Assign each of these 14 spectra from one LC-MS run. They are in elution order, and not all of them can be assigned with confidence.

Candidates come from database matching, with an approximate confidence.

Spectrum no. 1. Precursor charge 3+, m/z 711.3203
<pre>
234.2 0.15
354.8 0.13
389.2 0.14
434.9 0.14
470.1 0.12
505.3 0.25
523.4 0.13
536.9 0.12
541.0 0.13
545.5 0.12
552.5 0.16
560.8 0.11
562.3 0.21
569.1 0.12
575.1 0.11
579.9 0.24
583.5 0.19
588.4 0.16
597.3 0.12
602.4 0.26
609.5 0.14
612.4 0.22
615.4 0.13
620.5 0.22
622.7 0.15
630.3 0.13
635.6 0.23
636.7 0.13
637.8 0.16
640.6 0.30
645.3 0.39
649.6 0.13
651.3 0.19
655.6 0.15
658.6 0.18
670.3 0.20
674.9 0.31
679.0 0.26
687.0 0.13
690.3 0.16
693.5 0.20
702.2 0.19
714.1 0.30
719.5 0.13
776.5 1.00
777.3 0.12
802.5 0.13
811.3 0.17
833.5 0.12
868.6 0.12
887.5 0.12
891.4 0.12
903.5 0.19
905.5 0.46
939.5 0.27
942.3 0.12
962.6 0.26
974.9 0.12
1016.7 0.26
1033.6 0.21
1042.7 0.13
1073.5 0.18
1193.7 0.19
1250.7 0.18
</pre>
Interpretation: (cam)-QHASVQC(cam)AC(cam)QEGVDSAISK, 0.40; else QH(cam)ASVQC(cam)AC(cam)QEGVDSAISK, 0.30
Same sequence; the site is what is uncertain.
Fragment assignments, taking the likeliest candidate: 776.5 y8 | 905.5 y9 or y17²⁺ | 939.5 b8 | 602.4 y6-H2O | 679.0 b11²⁺ | 505.3 y5 | 620.5 y6 | 562.3 b5-H2O | 1033.6 y10 | 1193.7 y11 | 234.2 y2 | 434.9 b7²⁺ | 354.8 b6²⁺ | 719.5 y7 | 887.5 y9-H2O | 597.3 y11²⁺ | 777.3 y8 isotope

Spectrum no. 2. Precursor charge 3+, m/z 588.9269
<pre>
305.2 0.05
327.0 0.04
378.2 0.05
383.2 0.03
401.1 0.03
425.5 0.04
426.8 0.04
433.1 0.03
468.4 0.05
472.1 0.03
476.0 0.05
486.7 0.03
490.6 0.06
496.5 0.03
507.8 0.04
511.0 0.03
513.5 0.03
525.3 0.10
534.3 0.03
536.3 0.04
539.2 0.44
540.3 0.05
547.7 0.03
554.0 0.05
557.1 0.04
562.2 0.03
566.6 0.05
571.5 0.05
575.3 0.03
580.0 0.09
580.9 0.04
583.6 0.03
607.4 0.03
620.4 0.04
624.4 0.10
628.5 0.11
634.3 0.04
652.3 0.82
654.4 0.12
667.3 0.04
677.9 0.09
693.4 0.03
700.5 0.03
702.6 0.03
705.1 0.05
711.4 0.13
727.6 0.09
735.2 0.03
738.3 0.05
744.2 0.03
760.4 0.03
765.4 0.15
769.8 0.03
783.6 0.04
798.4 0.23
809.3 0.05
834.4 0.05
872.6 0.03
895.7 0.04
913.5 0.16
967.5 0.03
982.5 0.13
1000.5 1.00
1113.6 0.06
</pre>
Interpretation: HDN(deam)GNIISDSGEGYASK, 0.70; else HDNGN(deam)IISDSGEGYASK, 0.20
Same sequence; the site is what is uncertain.
Fragment assignments, taking the likeliest candidate: 1000.5 y10 | 652.3 b6 | 539.2 b5 | 798.4 y8 | 913.5 y9 | 765.4 b7 | 982.5 y10-H2O | 711.4 y7 | 654.4 y6 | 525.3 y5 | 624.4 a6 | 1113.6 y11 | 468.4 y4 | 540.3 b5 isotope | 305.2 y3 | 834.4 b8-H2O | 426.8 b8²⁺ | 634.3 b6-H2O | 967.5 b9 | 693.4 y7-H2O

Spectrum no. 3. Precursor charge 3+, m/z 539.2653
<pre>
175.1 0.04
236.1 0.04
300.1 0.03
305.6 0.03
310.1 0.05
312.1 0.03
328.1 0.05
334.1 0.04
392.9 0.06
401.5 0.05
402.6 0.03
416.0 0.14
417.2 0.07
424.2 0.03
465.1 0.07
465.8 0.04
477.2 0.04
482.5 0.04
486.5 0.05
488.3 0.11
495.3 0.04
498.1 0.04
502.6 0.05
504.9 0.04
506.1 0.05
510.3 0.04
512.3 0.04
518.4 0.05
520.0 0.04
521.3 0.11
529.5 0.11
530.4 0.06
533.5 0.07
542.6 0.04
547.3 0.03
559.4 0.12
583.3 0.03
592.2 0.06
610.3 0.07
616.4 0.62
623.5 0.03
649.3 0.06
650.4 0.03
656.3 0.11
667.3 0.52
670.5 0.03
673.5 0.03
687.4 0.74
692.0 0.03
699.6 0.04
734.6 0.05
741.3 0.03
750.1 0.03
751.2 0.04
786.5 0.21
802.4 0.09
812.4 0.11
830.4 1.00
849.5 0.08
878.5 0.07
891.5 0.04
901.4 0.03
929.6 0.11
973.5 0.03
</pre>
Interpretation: (cam)-HGATADGYVAGAAIER, 0.40; else H(cam)GATADGYVAGAAIER, 0.30
Same sequence; the site is what is uncertain.
Fragment assignments, taking the likeliest candidate: 830.4 b8 | 687.4 y7 | 616.4 y6 | 667.3 b7 | 786.5 y8 | 416.0 b8²⁺ | 559.4 y5 | 488.3 y4 | 812.4 b8-H2O | 529.5 b11²⁺ | 929.6 b9 | 802.4 a8 | 610.3 b6 | 649.3 b7-H2O | 495.3 b5 | 175.1 y1 | 424.2 b4 | 650.4 b7-H2O isotope

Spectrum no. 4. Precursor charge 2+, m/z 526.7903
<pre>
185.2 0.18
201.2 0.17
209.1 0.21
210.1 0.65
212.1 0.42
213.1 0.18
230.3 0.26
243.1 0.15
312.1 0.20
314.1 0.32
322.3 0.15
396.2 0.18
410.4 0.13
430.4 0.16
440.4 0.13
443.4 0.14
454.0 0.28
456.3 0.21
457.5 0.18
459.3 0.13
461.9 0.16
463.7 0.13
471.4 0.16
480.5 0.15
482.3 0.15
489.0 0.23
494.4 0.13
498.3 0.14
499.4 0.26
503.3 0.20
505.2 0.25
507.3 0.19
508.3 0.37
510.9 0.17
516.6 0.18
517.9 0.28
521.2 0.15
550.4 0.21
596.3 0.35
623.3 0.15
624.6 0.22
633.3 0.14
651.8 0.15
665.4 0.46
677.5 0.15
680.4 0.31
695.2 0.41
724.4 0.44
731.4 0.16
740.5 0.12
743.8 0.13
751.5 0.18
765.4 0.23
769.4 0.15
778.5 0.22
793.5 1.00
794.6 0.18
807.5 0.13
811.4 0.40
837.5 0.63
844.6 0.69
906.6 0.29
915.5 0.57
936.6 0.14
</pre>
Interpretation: HALE(cam)DGLLK, 0.60; else HALED(cam)GLLK, 0.15
Same sequence; the site is what is uncertain.
Fragment assignments, taking the likeliest candidate: 793.5 b7 | 844.6 y7 | 915.5 y8 | 508.3 b4 | 680.4 b6 | 906.6 b8 | 517.9 precursor-H2O²⁺ | 209.1 b2 | 794.6 b7 isotope | 731.4 y6 | 430.4 y4 | 322.3 b3 | 623.3 b5

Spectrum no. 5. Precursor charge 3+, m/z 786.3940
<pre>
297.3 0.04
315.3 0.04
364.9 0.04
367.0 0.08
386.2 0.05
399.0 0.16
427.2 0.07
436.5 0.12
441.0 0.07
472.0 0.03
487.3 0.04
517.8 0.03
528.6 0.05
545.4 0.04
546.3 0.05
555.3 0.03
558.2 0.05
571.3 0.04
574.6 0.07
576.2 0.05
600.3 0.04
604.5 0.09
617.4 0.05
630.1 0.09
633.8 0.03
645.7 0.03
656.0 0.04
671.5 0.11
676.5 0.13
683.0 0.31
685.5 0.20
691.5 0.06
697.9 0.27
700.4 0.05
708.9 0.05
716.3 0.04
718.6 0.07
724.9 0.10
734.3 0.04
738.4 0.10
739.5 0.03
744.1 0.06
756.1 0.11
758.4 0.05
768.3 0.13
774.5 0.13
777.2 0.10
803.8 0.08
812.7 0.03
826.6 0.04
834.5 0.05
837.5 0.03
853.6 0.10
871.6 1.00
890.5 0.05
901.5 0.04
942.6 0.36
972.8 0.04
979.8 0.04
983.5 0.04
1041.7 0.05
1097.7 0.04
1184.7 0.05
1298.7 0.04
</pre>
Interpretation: VTNAEGQAVSGTSNVAPGTEVNVR, 0.90
Monoisotopic mass: 2356.1619 Da
Error: -0.7 ppm
Fragment assignments: 871.6 y8 | 942.6 y9 | 774.5 y7 | 436.5 y8²⁺ | 853.6 y8-H2O or b9-NH3 | 386.2 b4 | 1041.7 y10 | 297.3 b3-H2O | 1298.7 b14-H2O | 315.3 b3 | 555.3 b6-NH3

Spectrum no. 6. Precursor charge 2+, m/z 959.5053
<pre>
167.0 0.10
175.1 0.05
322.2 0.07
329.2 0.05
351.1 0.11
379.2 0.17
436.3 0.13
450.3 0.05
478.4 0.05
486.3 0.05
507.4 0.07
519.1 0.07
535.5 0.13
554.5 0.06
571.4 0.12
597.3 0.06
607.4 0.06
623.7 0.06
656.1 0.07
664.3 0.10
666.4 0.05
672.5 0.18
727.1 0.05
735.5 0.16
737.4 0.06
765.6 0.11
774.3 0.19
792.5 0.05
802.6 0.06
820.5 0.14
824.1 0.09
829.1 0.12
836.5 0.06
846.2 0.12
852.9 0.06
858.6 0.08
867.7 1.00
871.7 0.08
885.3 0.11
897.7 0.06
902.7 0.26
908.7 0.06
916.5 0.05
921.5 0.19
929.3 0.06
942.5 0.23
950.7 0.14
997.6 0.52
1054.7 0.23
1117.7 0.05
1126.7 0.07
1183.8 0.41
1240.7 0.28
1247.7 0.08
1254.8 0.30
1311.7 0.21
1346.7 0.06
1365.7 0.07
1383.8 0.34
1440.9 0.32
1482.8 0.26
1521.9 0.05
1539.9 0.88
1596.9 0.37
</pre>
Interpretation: no peptide assigned

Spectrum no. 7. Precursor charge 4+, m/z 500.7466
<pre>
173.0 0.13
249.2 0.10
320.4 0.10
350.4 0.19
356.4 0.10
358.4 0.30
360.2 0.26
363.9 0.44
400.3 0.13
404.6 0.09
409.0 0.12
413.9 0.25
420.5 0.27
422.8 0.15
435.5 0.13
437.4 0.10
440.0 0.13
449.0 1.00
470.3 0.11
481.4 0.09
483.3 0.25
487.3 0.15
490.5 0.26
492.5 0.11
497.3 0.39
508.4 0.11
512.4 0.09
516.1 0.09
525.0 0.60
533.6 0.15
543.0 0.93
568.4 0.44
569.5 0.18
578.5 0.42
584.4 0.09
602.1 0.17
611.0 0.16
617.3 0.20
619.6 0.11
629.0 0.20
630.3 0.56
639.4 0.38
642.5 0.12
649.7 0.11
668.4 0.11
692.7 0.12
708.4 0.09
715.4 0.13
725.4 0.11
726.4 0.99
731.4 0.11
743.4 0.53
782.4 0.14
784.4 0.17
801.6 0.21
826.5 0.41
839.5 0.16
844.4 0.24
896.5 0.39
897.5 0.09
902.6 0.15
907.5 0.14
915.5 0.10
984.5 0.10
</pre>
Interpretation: TEHDFLTASTGLSAAHGQR via the M+1 peak, 0.99
Monoisotopic mass: 1997.9555 Da
Fragment assignments: 449.0 y9²⁺ | 726.4 y7 | 543.0 y11²⁺ | 630.3 b5 | 743.4 b6 | 363.9 y7²⁺ | 568.4 y5 | 578.5 y12²⁺ | 826.5 b7-H2O | 896.5 y9 | 497.3 y4 | 639.4 y6 | 420.5 y8²⁺ | 360.2 y3 | 483.3 b4 | 844.4 b7 | 629.0 y13²⁺ | 569.5 y5 isotope | 839.5 y8 | 422.8 b7²⁺ | 715.4 a6 | 725.4 b6-H2O | 320.4 y6²⁺ | 984.5 b9-H2O | 915.5 b8 | 249.2 y4²⁺ | 708.4 y7-H2O

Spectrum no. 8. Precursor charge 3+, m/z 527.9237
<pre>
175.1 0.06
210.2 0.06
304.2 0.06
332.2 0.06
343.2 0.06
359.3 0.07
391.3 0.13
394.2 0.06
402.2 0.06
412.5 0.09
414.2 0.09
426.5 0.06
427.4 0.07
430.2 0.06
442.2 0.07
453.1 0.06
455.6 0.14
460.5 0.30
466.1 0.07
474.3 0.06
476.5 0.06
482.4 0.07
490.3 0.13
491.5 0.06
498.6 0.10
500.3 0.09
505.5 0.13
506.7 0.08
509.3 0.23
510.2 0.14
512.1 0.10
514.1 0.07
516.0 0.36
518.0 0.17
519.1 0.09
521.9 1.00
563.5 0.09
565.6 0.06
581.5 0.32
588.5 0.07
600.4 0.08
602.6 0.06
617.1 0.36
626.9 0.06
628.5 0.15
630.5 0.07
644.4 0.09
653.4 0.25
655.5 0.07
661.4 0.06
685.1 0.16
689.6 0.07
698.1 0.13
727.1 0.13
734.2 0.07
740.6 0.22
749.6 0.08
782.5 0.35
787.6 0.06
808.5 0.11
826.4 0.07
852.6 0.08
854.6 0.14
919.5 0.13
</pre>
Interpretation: QGYALEHEYMLAR via the M+1 peak, 0.99
Monoisotopic mass: 1579.7453 Da
Fragment assignments: 521.9 precursor-H2O³⁺ | 617.1 y10²⁺ | 516.0 y8-H2O²⁺ | 782.5 y6 | 581.5 y9²⁺ | 460.5 y7²⁺ | 653.4 y5 | 490.3 y4 | 727.1 y12²⁺ | 919.5 y7 | 644.4 b6-H2O | 359.3 y3 | 402.2 b4-H2O | 175.1 y1

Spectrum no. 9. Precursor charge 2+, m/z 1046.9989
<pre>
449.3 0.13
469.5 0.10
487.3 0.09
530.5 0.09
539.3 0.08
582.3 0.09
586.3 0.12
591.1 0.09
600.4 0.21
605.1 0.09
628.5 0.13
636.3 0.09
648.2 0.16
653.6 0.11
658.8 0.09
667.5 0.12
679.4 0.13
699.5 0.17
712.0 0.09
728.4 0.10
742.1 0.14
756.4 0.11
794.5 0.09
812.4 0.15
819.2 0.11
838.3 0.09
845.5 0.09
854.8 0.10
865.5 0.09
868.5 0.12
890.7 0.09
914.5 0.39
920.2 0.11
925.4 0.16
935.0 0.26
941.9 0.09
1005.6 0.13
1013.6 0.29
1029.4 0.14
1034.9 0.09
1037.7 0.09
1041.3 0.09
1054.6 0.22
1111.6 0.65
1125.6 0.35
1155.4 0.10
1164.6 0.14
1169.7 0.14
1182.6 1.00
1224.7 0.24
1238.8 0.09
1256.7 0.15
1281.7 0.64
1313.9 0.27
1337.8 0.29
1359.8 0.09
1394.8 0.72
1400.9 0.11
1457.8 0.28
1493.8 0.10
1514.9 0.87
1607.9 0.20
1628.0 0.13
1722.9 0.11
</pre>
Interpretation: ALDADGGVLVAGE(cam)NYGQGSSR, 0.40
Fragment assignments: 1182.6 y11 | 1394.8 y13 | 1111.6 y10 | 1281.7 y12 | 1054.6 y9 | 600.4 b7 | 1607.9 y16 | 699.5 b8 | 812.4 b9 | 1164.6 y11-H2O | 868.5 y8 | 1722.9 y17 | 1493.8 y14 | 794.5 b9-H2O | 582.3 b7-H2O

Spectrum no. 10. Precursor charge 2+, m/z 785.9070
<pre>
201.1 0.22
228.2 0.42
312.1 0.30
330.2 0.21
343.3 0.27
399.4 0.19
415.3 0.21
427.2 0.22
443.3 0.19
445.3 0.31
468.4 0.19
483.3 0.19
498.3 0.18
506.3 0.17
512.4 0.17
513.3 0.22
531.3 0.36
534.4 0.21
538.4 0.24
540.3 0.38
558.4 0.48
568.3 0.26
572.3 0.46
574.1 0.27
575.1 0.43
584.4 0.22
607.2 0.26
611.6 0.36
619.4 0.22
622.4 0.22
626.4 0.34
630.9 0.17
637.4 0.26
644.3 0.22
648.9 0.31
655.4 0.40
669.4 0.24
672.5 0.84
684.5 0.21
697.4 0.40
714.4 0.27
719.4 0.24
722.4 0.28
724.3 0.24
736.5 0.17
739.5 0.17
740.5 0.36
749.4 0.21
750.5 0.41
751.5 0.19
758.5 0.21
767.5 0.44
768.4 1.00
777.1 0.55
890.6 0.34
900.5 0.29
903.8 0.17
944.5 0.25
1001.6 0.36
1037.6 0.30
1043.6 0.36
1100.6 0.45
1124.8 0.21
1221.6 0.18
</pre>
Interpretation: SVGNIVTPEEAIE(cam)R, 0.10; else (cam)-SVGNIVTPEEAIER, 0.10; else SVGNIVTPE(cam)EAIER, 0.10; else SVGNIVTPEE(cam)AIER, 0.10
Same sequence; the site is what is uncertain.
Fragment assignments, taking the likeliest candidate: 768.4 b8 | 777.1 precursor-H2O²⁺ | 1100.6 y9 | 750.5 b8-H2O | 1001.6 y8 | 900.5 y7 | 343.3 y2-H2O | 330.2 a4 | 443.3 a5 | 751.5 b8-H2O isotope

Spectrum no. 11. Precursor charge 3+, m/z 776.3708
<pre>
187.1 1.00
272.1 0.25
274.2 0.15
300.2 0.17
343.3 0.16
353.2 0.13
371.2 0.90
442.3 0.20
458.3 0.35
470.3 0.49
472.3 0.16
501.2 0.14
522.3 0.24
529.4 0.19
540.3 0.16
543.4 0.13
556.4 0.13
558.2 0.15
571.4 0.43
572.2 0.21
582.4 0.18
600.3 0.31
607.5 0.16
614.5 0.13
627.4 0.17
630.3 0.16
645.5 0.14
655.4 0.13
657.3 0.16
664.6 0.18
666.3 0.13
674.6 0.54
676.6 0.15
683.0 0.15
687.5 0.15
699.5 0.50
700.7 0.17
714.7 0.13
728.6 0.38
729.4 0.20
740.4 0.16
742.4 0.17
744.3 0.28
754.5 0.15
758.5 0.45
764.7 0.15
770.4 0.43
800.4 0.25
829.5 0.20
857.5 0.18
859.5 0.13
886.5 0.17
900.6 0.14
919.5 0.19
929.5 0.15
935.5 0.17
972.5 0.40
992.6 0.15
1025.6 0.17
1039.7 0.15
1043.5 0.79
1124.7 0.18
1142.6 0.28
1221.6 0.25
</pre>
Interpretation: VAEAVTGAASDAVADAGAAEAASPSPA, 0.99
Monoisotopic mass: 2326.0925 Da
Error: -0.8 ppm
Fragment assignments: 187.1 y2 | 371.2 y4 or b4 | 1043.5 b12 | 699.5 b8 | 470.3 b5 | 770.4 b9 | 571.4 b6 | 972.5 b11 | 728.6 b17²⁺ | 458.3 y5 | 600.3 y7 | 1142.6 b13 | 800.4 y9 | 272.1 a3 | 729.4 y8 | 442.3 a5 | 829.5 a10 | 529.4 y6 | 582.4 y7-H2O | 857.5 b10 | 300.2 b3 | 935.5 b22²⁺ | 1025.6 b12-H2O | 742.4 a9 | 607.5 b14²⁺ | 274.2 y3 | 764.7 b18²⁺ | 353.2 b4-H2O or y4-H2O | 543.4 a6

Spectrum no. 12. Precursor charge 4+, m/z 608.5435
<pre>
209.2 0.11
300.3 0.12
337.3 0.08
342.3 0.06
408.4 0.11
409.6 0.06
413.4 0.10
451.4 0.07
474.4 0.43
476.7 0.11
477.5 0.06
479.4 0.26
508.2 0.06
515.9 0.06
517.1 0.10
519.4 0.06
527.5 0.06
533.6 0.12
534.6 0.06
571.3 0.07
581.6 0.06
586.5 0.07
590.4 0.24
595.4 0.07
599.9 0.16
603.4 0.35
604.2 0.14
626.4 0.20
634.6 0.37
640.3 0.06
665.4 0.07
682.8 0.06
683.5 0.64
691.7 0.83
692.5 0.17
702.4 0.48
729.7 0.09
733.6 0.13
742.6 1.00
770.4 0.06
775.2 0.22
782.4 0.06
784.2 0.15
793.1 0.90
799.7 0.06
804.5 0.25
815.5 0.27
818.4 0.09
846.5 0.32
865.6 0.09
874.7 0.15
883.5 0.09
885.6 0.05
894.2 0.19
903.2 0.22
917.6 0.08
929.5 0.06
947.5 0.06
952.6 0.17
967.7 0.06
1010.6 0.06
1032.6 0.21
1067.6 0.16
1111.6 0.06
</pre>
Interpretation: AHQAAFGYTTDSLDHLVEPMAR via the M+1 peak, 0.99
Monoisotopic mass: 2429.1434 Da
Fragment assignments: 742.6 y13²⁺ | 793.1 y14²⁺ | 691.7 y12²⁺ | 683.5 b7 | 702.4 y6 | 474.4 y4 | 634.6 y11²⁺ | 603.4 y5 | 846.5 b8 | 815.5 y7 | 479.4 b5 | 903.2 y16²⁺ | 626.4 b6 | 894.2 y16-H2O²⁺ | 952.6 y8 | 1067.6 y9 | 874.7 y15²⁺ | 604.2 y5 isotope | 733.6 y13-H2O²⁺ | 209.2 b2 | 408.4 b4 or y7²⁺ | 818.4 a8 | 337.3 b3 | 665.4 b7-H2O | 929.5 b9-H2O | 947.5 b9 | 342.3 b7²⁺ | 1111.6 y20²⁺

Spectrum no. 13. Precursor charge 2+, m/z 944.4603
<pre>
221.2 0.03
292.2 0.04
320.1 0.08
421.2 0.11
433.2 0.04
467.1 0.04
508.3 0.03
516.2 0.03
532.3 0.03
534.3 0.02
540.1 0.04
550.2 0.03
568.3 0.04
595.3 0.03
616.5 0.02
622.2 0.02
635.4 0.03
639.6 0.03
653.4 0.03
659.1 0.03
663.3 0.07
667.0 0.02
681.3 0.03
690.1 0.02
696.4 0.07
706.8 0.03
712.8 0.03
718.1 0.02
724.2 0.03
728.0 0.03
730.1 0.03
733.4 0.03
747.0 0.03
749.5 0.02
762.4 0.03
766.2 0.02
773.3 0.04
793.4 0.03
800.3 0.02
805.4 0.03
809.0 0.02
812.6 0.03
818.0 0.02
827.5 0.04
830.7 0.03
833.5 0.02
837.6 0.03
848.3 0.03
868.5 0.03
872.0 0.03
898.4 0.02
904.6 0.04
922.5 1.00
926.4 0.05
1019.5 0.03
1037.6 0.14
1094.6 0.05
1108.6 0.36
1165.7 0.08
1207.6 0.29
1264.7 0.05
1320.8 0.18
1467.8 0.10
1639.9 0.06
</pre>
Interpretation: TFD(cam)FLVADPETGYTVR, 0.80; else (cam)-TFDFLVADPETGYTVR, 0.05
Same sequence; the site is what is uncertain.
Fragment assignments, taking the likeliest candidate: 922.5 y8 | 1108.6 y10 | 1207.6 y11 | 1320.8 y12 | 1037.6 y9 | 421.2 b3 | 1467.8 y13 | 696.4 y6 | 1639.9 y14 | 568.3 b4 | 904.6 y8-H2O | 221.2 a2 | 550.2 b4-H2O | 762.4 b6-H2O | 653.4 a5 | 1019.5 y9-H2O | 681.3 b5 | 833.5 b7-H2O

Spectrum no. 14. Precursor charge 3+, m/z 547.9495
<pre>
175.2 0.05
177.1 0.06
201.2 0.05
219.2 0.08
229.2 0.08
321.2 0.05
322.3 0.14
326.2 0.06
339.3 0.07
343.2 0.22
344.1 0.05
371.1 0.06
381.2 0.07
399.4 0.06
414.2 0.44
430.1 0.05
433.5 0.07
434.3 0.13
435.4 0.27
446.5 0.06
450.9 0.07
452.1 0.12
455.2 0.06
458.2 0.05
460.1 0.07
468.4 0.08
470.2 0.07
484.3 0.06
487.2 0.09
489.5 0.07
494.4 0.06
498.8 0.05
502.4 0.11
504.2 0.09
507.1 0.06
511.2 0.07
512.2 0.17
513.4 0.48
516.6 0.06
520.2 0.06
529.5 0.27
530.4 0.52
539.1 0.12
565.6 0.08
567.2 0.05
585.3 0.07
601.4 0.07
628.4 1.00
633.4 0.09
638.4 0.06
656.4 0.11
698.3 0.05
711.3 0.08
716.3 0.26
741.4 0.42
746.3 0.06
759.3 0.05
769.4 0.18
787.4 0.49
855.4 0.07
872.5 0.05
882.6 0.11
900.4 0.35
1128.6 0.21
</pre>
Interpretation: MPDSVADALLDVAPAR via the M+1 peak, 0.99
Monoisotopic mass: 1639.8240 Da
Fragment assignments: 628.4 y6 | 530.4 b5 | 787.4 b8 | 513.4 y5 | 414.2 y4 | 741.4 y7 | 900.4 b9 | 716.3 b7 | 343.2 y3 | 1128.6 b11 | 769.4 b8-H2O | 512.2 b5-H2O | 601.4 b6 | 201.2 a2 | 175.2 y1

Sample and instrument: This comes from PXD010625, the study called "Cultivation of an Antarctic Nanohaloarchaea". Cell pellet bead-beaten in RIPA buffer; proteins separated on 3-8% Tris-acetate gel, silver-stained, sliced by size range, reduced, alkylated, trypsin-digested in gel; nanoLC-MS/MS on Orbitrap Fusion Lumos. Experimental condition: run type: fraction series; organism: Candidatus Nanohaloarchaeum antarcticus with Halorubrum lacusprofundi (enrichment co-culture); material: cells (whole cell protein extract); extract: SDS-PAGE gel slice, in-gel trypsin digest; fraction: gel slice 175-315 kDa. Digest: trypsin. The mass spectrometer was Orbitrap Fusion Lumos. Fragments were measured at unit resolution, so match them within 0.5 m/z.